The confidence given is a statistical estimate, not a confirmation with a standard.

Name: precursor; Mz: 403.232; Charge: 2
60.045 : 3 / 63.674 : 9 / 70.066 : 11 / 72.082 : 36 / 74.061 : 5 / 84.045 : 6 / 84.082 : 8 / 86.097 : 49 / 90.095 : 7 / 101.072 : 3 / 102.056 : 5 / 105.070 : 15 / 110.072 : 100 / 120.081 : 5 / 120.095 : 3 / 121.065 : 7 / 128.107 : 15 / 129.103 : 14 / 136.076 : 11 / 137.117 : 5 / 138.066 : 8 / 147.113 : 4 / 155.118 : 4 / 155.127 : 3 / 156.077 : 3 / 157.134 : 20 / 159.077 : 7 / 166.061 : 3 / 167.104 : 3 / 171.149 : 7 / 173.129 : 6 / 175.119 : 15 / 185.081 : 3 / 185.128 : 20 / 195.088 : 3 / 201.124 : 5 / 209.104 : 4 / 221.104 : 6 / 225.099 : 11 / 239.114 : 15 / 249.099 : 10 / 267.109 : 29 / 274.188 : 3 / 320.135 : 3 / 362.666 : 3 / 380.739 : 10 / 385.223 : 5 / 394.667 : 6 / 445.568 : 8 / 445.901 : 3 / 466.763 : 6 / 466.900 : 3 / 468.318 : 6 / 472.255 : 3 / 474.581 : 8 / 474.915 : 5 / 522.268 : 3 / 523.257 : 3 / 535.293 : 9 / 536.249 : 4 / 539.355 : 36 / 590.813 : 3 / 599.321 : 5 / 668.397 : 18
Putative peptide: HEAALVR(+10)
Match probability: 99%
Also possible: n/a
PTMs: a heavy SILAC label on R7
Molecular formula: C28[13C]6H58N8[15N]4O10
Calculated mass: 804.4482 Da
Matched intensity: 51%
Cleavages seen: 5 of 6
Residues whose order the peaks leave open: A4-L5
Labelled peaks:
imm. V: 72.082
imm. E-H2O: 84.045
imm. L/I: 86.097
imm. E: 102.056
imm. H: 110.072
y(1)+: 185.128
a(2)+: 239.114
b(2)-H2O+: 249.099
b(2)+: 267.109
b(3)-H2O+: 320.135
y(4)+: 468.318
b(5)+: 522.268
y(5)+: 539.355
y(6)+: 668.397

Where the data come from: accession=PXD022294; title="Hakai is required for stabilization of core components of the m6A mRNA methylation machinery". Origin (species): Drosophila melanogaster. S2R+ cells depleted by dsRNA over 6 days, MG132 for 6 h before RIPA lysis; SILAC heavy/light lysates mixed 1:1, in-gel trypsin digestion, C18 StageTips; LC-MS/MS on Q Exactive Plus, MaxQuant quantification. Experimental condition: strain: S2R+; material: cells; silac mix: Hakai knockdown (heavy) vs lacZ control knockdown (light), forward. Cleaved with trypsin. Tandem mass spectra were obtained on Q Exactive Plus by means of HCD fragmentation.